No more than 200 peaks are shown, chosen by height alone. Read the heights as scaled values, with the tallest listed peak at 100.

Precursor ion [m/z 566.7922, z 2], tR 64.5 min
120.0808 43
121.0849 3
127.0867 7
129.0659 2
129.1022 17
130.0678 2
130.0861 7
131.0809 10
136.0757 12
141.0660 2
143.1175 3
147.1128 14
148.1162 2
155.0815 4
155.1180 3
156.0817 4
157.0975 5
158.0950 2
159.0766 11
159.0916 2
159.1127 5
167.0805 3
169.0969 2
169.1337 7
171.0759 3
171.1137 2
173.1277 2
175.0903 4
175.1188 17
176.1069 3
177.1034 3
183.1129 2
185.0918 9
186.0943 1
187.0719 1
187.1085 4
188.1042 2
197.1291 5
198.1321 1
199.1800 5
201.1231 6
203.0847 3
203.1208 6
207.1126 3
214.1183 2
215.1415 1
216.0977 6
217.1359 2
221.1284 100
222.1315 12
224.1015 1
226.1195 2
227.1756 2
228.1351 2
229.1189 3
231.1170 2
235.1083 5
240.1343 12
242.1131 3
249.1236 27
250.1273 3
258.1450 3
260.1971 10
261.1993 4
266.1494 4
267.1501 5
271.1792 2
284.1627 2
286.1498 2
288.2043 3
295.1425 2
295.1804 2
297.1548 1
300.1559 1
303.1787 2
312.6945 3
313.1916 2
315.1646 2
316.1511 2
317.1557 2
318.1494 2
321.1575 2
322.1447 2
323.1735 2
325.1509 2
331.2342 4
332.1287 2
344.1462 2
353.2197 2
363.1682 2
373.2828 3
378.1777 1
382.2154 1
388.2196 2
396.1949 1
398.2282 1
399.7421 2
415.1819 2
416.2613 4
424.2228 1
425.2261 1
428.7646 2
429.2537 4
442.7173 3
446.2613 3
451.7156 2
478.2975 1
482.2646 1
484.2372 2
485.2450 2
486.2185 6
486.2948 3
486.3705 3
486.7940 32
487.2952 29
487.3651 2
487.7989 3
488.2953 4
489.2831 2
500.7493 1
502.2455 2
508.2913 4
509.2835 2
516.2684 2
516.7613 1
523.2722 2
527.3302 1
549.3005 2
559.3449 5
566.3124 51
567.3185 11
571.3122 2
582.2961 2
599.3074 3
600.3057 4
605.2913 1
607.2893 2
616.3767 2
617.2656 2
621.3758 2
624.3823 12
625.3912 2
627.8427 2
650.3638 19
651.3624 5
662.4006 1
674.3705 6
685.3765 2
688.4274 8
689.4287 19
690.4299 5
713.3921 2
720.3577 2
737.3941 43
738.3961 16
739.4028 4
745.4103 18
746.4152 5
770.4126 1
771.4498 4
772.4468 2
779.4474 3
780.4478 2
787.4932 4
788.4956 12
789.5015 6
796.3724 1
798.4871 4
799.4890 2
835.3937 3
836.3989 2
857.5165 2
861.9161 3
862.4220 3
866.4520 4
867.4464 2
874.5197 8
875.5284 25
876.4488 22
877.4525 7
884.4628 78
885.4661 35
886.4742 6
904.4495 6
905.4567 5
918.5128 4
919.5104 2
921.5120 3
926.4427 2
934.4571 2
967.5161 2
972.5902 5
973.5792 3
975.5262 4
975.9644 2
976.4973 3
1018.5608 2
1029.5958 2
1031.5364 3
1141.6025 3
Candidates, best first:
#1 TFFSYALQR (very strong, 99%)
Mods: none; Chemical formula: C54H77N13O14; Error: -1.3 ppm; Intensity explained: 38%; Backbone bonds with an ion: 7 of 8; Protein: Sulfhydryl oxidase (qsox1, A0A8C4HSY1); Position in protein: 267-275; Protein's organism: Dicentrarchus labrax; Order taken from the database: Y5-A6
Fragment annotation: 120.08 -> F immonium, 121.08 -> F immonium isotope, 136.08 -> Y immonium, 158.10 -> y1-NH3, 175.12 -> y1, 207.11 -> internal FS-CO, 221.13 -> a2, 222.13 -> a2 isotope, 235.11 -> internal FS, 249.12 -> b2, 250.13 -> b2 isotope, 267.15 -> internal FF-CO, 286.15 -> y2-NH3, 295.14 -> internal FF, 303.18 -> y2, 378.18 -> b3-H2O, 396.19 -> b3, 416.26 -> y3, 516.27 -> y8(2+), 650.36 -> y5, 651.36 -> y5 isotope, 737.39 -> y6, 738.40 -> y6 isotope, 739.40 -> y6 2nd isotope, 866.45 -> y7-H2O, 884.46 -> y7, 885.47 -> y7 isotope, 886.47 -> y7 2nd isotope, 1031.54 -> y8
Probably co-isolated: ASVMADIDALK, charge 2, m/z 567.30; its peaks: 147.11 -> y1, 159.08 -> b2, 258.15 -> b3, 260.20 -> y2, 331.23 -> y3, 446.26 -> y4, 559.34 -> y5, 674.37 -> y6, 745.41 -> y7, 876.45 -> y8

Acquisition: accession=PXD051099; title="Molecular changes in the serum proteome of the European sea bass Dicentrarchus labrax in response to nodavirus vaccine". Sample species: Dicentrarchus labrax. Sample details: material: blood serum. The digestion used trypsin. Spectra were acquired on Orbitrap Exploris 480.